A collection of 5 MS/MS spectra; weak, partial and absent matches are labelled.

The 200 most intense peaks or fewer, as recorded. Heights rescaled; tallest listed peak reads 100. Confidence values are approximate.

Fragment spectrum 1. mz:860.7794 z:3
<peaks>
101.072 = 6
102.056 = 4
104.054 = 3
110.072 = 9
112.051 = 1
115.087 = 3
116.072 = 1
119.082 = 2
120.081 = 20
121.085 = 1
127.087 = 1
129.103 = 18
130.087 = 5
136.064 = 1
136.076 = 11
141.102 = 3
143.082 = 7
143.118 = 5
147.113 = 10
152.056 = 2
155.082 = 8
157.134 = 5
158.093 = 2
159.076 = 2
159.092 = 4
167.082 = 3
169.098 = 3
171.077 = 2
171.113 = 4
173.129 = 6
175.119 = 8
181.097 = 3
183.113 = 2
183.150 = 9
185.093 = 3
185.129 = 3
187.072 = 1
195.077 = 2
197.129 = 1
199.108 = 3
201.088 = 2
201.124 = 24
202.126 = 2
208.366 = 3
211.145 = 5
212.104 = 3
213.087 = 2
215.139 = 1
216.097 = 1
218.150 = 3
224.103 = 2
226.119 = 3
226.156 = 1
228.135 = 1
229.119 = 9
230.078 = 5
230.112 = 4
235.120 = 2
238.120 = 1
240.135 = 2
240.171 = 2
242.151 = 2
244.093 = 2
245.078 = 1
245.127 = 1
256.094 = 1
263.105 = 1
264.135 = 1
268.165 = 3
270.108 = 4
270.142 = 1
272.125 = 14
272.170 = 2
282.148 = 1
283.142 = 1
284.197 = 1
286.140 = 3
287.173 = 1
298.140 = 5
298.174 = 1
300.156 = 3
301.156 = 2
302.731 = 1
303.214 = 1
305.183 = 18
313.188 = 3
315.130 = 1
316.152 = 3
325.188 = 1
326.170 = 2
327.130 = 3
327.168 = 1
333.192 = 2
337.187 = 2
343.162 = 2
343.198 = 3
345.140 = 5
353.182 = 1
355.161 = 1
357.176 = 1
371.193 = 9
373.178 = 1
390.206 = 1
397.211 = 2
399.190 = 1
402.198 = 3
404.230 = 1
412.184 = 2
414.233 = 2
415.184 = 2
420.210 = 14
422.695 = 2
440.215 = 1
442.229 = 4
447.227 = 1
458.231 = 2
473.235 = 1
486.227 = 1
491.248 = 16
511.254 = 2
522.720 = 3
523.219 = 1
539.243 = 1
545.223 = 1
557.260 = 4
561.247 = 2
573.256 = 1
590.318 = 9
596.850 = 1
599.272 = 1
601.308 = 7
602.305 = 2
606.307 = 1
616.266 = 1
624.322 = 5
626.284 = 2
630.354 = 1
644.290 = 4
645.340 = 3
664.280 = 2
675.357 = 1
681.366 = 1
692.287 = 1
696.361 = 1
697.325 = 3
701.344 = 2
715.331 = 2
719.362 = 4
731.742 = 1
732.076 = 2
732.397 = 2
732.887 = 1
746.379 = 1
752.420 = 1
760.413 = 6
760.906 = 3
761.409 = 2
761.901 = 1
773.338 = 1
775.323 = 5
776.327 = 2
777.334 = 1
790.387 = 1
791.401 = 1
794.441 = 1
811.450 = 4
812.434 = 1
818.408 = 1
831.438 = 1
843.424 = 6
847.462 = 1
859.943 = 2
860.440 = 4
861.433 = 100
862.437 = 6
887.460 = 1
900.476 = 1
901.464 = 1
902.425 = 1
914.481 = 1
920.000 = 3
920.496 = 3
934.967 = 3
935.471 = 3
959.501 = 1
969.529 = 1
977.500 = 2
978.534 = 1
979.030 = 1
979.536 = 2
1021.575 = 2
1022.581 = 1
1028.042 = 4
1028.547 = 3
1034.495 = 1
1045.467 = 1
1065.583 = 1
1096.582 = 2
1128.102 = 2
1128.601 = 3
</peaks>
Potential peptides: none found

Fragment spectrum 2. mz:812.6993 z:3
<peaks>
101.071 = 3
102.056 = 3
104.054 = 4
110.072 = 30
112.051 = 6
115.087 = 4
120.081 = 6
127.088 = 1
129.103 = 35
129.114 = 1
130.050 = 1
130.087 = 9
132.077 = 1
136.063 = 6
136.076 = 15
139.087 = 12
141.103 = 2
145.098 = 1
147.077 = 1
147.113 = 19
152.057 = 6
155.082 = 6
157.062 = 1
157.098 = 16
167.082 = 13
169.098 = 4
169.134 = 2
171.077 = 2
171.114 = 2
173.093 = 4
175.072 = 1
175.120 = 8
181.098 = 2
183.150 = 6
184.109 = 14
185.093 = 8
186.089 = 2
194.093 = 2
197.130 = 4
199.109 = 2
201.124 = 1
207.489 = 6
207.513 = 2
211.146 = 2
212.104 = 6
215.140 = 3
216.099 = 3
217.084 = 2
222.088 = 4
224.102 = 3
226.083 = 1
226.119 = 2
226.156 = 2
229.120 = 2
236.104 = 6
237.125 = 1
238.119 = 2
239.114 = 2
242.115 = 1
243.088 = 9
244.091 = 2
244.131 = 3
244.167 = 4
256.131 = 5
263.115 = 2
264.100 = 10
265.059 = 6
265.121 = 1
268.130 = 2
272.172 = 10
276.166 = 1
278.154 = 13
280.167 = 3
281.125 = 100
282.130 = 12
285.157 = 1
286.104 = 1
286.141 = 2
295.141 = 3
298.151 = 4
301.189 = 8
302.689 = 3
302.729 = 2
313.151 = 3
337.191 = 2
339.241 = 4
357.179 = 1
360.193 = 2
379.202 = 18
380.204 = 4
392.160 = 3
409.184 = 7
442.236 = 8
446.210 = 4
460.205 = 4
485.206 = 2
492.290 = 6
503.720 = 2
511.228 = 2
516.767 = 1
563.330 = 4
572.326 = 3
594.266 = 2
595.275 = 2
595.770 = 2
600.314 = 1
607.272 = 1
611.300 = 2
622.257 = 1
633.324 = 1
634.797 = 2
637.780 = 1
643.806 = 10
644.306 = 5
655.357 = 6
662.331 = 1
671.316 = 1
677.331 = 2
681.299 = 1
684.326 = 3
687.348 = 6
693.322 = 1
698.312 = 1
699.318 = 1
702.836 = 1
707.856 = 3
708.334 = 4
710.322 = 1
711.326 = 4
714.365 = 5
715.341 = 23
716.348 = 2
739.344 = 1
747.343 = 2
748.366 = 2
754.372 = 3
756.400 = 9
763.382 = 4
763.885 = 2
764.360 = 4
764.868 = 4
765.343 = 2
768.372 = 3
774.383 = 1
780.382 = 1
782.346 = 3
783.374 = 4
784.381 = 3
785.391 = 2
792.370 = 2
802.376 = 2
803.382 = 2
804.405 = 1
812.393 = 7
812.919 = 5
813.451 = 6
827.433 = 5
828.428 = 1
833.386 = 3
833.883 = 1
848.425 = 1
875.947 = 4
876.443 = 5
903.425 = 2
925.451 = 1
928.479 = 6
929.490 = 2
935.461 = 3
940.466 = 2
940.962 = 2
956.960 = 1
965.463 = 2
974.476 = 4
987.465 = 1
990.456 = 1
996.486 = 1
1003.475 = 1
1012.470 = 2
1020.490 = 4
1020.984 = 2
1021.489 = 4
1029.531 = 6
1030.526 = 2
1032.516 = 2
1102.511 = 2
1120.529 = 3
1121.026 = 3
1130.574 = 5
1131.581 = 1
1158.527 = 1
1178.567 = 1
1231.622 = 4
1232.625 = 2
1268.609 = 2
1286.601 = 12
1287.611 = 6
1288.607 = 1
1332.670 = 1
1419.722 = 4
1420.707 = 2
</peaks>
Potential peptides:
#1 S[+79.9663]PNQGTNTHSTTTTTATYLTMK	strong
Peak annotations:
147.113: y1 +K
278.154: y2 +M
379.202: y3 +T
492.290: y4 +L
655.357: y5 +Y
756.400: y6 +T
827.433: y7 +A
928.479: y8 +T
1029.531: y9 +T
1130.574: y10 +T
1231.622: y11 +T
1332.670: y12 +T
1419.722: y13 +S
965.463: y18++
265.059: b2 +S[+79.9663]P
129.103: y1-H2O
130.087: y1-NH3
181.098: y3-H2O++
956.960: y18-NH3++
1020.490: y19-H2O++
167.082: b2-H3PO4
281.125: b3-H3PO4
409.184: b4-H3PO4
681.299: b7-H3PO4
782.346: b8-H3PO4
460.205: b9-H3PO4++
503.720: b10-H3PO4++
145.098: internal-TA-CO
155.082: internal-TA-H2O
173.093: internal-TA
184.109: internal-PN-CO
186.089: internal-QG
197.130: internal-LT-H2O
212.104: internal-PN
215.140: internal-LT
216.099: internal-TN
237.125: internal-TY-CO
239.114: internal-TH
265.121: internal-TY
101.071: immonium Q
104.054: immonium M
110.072: immonium H
136.076: immonium Y
282.130: b3-H3PO4 M+1
380.204: y3 M+1
929.490: y8 M+1
1020.984: y19-H2O++ M+1
1021.489: y19-H2O++ M+2
1030.526: y9 M+1
1131.581: y10 M+1
1232.625: y11 M+1

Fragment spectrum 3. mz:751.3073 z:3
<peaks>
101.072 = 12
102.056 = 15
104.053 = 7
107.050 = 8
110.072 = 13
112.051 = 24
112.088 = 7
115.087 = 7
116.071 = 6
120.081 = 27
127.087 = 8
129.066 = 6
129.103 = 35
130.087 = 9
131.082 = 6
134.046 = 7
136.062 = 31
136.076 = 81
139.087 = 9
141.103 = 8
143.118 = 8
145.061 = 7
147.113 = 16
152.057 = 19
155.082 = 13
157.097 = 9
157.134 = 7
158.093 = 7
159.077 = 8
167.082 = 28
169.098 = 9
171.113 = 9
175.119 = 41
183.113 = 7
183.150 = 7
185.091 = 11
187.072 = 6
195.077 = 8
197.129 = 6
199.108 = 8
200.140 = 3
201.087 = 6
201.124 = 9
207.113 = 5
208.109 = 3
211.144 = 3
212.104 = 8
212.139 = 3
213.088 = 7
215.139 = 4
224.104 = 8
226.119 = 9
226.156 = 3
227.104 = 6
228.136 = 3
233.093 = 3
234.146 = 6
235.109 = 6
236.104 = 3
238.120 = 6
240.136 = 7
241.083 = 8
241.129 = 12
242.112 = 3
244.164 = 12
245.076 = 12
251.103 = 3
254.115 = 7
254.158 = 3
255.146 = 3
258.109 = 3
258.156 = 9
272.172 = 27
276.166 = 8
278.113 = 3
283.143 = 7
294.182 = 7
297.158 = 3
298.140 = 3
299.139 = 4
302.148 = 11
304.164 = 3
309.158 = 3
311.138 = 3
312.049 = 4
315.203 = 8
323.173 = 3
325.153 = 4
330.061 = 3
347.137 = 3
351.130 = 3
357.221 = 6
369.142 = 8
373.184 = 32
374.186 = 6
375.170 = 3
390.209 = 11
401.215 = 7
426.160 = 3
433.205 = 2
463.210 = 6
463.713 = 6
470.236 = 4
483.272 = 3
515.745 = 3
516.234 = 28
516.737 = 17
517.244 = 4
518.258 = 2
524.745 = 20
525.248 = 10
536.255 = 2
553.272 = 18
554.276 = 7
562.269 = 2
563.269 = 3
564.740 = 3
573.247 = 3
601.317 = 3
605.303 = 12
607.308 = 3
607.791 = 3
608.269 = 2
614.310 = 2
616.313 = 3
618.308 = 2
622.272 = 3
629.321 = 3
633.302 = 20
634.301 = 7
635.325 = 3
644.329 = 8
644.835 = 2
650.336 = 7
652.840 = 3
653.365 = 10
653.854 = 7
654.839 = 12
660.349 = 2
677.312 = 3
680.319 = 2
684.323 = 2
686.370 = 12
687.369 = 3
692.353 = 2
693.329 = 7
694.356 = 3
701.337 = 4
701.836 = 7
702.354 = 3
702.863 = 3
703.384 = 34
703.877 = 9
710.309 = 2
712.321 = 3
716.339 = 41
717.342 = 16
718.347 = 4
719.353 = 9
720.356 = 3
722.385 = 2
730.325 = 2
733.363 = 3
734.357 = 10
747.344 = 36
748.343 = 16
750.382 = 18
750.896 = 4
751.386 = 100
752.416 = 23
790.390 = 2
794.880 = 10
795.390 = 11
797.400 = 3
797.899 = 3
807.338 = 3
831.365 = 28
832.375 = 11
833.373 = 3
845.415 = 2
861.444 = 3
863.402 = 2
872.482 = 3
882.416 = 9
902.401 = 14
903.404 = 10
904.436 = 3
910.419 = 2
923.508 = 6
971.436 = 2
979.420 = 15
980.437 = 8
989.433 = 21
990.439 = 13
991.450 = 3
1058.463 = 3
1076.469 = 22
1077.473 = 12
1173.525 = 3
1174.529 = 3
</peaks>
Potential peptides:
#1 TRDPYNYS[+79.9663]PSSADYYNTR with an M+2 precursor	very strong
Peak annotations:
175.119: y1 +R
276.166: y2 +T
390.209: y3 +N
553.272: y4 +Y
716.339: y5 +Y
831.365: y6 +D
902.401: y7 +A
989.433: y8 +S
1076.469: y9 +S
1173.525: y10 +P
258.156: b2 +TR
373.184: b3 +D
470.236: b4 +P
633.302: b5 +Y
747.344: b6 +N
158.093: y1-NH3
1058.463: y9-H2O
241.129: b2-NH3
730.325: b6-NH3
979.420: b8-H3PO4
605.303: a5
112.088: immonium R-NH3
136.076: immonium Y
374.186: b3 M+1
554.276: y4 M+1
634.301: b5 M+1
717.342: y5 M+1
718.347: y5 M+2
748.343: b6 M+1
832.375: y6 M+1
833.373: y6 M+2
903.404: y7 M+1
990.439: y8 M+1
991.450: y8 M+2
1077.473: y9 M+1
1174.529: y10 M+1

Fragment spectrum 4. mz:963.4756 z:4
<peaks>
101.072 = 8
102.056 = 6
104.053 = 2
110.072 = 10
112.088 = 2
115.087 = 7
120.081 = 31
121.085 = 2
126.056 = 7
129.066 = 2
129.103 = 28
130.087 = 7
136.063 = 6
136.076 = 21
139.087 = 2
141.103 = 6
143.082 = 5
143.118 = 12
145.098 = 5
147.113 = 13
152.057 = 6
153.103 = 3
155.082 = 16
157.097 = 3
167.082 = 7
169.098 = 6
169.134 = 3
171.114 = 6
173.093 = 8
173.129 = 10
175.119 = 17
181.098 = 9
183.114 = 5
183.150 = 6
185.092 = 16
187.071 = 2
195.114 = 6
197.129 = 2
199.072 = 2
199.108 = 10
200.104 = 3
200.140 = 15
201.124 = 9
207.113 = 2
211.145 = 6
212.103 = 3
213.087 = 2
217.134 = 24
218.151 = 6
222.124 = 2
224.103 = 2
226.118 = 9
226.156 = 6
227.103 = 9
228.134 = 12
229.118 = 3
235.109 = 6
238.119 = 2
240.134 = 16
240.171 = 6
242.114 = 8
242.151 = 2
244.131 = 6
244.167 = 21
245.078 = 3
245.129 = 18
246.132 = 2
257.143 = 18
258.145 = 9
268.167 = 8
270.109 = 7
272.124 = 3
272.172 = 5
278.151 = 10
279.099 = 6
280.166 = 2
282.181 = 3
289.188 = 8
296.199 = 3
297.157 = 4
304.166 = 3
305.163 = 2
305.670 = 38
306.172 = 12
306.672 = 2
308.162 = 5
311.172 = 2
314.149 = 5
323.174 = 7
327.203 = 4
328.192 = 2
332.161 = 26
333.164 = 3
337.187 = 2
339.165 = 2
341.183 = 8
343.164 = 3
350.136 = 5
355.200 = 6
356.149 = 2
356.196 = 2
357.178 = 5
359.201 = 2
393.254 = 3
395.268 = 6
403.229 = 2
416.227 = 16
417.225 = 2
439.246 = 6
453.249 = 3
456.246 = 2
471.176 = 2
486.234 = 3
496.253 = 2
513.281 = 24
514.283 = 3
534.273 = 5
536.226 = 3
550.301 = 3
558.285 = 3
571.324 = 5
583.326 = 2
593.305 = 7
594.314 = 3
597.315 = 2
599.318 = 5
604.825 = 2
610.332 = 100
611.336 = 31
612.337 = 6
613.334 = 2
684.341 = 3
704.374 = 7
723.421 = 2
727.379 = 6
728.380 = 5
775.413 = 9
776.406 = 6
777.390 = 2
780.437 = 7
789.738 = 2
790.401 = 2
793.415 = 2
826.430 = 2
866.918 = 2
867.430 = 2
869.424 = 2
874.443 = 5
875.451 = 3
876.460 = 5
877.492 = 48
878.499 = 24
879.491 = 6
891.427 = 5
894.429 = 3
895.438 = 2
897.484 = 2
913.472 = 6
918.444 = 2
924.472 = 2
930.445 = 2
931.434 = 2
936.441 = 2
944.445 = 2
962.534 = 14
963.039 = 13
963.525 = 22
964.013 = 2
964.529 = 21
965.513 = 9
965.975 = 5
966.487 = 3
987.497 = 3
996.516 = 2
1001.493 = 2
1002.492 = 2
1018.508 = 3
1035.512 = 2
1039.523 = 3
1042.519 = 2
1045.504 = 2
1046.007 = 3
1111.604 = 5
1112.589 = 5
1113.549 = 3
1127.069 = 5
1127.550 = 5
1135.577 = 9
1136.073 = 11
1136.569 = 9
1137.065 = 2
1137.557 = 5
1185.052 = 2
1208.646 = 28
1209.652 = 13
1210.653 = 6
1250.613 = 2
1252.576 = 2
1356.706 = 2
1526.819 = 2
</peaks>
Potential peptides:
#1 EKT[+79.9663]PPPEDAAVNPLHQTLAYDATTPFSPGLPPPSGR with an M+2 precursor	very weak
#2 EKTPPPEDAAVNPLHQTLAY[+79.9663]DATTPFSPGLPPPSGR with an M+2 precursor	very weak
#3 EKTPPPEDAAVNPLHQTLAYDATT[+79.9663]PFSPGLPPPSGR with an M+2 precursor	very weak
#4 EKTPPPEDAAVNPLHQTLAYDAT[+79.9663]TPFSPGLPPPSGR with an M+2 precursor	very weak
The fragments leave the site open.
Peak annotations, assuming the first:
175.119: y1 +R
416.227: y4 +PSG
513.281: y5 +P
257.143: y5++
610.332: y6 +P
305.670: y6++
723.421: y7 +L
780.437: y8 +G
877.492: y9 +P
439.246: y9++
1111.604: y11 +FS
1208.646: y12 +P
604.825: y12++
1045.504: b19++
200.104: y4-NH3++
496.253: y5-NH3
593.305: y6-NH3
297.157: y6-NH3++
790.401: y16-NH3++
240.134: b2-H2O
341.183: b3-H3PO4
944.445: b17-H2O++
996.516: b19-H3PO4++
102.056: a1
115.087: internal-AA-CO
143.082: internal-AA
143.118: internal-AV-CO
145.098: internal-AT-CO
155.082: internal-PG
157.097: internal-SP-CO
167.082: internal-SP-H2O
171.114: internal-AV
173.093: internal-AT
181.098: internal-TP-H2O
183.150: internal-PL-CO
185.092: internal-SP
187.071: internal-DA
195.114: internal-PP
199.108: internal-TP
207.113: internal-AY-CO
211.145: internal-PL
212.103: internal-NP
217.134: internal-PF-CO
224.103: internal-SPG-H2O
227.103: internal-PE
235.109: internal-AY
242.114: internal-SPG
242.151: internal-AAV
245.078: internal-ED
245.129: internal-PF
268.167: internal-PGL
279.099: internal-YD
311.172: internal-VNP
314.149: internal-PFS-H2O
332.161: internal-PFS
339.165: internal-PPSG
350.136: internal-AYD
355.200: internal-SPGL
356.196: internal-AAVN
357.178: internal-DAAV
486.234: internal-PFSPG
599.318: internal-PFSPGL
101.072: immonium Q
110.072: immonium H
112.088: immonium R-NH3
120.081: immonium F
136.076: immonium Y
121.085: immonium F M+1
246.132: internal-PF M+1
306.172: y6++ M+1
306.672: y6++ M+2
333.164: internal-PFS M+1
514.283: y5 M+1
594.314: y6-NH3 M+1
611.336: y6 M+1
612.337: y6 M+2
878.499: y9 M+1
1046.007: b19++ M+1
1209.652: y12 M+1
1210.653: y12 M+2

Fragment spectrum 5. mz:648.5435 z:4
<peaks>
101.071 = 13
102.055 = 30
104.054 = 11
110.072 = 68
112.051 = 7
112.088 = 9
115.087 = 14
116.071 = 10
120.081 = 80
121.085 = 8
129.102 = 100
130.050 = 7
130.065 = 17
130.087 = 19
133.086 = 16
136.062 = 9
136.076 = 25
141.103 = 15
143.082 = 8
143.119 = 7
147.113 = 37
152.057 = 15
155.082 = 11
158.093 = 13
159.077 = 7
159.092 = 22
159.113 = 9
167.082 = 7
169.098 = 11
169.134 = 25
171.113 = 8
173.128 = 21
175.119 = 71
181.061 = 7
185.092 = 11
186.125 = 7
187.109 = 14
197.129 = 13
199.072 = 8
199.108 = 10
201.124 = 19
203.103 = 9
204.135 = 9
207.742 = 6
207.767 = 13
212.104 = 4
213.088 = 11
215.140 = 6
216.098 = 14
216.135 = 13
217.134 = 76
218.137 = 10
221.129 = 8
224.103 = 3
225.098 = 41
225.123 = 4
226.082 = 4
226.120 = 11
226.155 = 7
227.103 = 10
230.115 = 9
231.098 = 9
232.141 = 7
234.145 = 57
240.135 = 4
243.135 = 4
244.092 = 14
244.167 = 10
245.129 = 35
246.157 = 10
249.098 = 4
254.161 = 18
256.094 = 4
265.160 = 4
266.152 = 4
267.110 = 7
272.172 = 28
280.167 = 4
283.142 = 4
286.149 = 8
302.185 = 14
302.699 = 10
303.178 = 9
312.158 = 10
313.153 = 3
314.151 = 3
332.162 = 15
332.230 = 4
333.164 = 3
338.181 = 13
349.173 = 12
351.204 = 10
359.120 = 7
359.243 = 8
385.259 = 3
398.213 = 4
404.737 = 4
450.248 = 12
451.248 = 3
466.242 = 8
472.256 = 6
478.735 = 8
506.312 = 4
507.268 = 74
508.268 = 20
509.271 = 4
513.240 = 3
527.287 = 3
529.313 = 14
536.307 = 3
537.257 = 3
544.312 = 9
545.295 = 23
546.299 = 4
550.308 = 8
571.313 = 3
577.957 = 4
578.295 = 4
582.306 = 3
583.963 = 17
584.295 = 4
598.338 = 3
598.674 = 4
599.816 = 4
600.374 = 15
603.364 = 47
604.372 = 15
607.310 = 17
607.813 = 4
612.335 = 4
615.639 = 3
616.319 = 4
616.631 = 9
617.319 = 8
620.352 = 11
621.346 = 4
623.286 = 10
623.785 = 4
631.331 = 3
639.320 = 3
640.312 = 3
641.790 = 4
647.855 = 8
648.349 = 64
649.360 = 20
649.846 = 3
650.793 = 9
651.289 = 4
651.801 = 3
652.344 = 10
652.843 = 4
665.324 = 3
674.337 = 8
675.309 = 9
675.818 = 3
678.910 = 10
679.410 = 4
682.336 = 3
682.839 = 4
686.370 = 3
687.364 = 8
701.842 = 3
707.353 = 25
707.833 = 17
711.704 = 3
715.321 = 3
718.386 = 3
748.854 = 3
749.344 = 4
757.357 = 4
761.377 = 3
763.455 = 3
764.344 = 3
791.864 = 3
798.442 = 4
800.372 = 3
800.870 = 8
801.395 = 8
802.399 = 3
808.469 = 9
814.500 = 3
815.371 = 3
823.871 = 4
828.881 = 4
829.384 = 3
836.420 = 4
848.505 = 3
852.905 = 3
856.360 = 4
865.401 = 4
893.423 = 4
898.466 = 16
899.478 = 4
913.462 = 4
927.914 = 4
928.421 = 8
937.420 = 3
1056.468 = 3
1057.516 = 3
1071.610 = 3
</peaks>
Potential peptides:
#1 SVPERQPHGPS[+79.9663]SGDWGESIGFAGR with an M+1 precursor	very weak
#2 SVPERQPHGPSSGDWGES[+79.9663]IGFAGR with an M+1 precursor	very weak
#3 SVPERQPHGPSS[+79.9663]GDWGESIGFAGR with an M+1 precursor	very weak
The fragments leave the site open.
Peak annotations, assuming the first:
175.119: y1 +R
232.141: y2 +G
303.178: y3 +A
450.248: y4 +F
507.268: y5 +G
620.352: y6 +I
836.420: y8 +ES
187.109: b2 +SV
466.242: b8++
158.093: y1-NH3
286.149: y3-NH3
169.098: b2-H2O
266.152: b3-H2O
913.462: b8-H2O
800.372: b15-H3PO4++
828.881: b16-H3PO4++
159.113: a2
101.071: immonium Q
102.055: immonium E
110.072: immonium H
112.088: immonium R-NH3
120.081: immonium F
159.092: immonium W
121.085: immonium F M+1
451.248: y4 M+1
508.268: y5 M+1
509.271: y5 M+2
800.870: b15-H3PO4++ M+1
829.384: b16-H3PO4++ M+1

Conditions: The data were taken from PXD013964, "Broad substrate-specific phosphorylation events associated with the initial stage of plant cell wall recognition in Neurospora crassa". This sample is of Neurospora crassa origin. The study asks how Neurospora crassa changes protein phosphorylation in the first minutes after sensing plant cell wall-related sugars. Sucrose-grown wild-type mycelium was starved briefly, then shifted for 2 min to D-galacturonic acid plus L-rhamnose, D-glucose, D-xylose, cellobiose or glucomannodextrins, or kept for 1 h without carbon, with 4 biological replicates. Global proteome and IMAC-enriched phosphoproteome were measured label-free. The enzyme used for digestion was trypsin. Spectrometer: Q Exactive.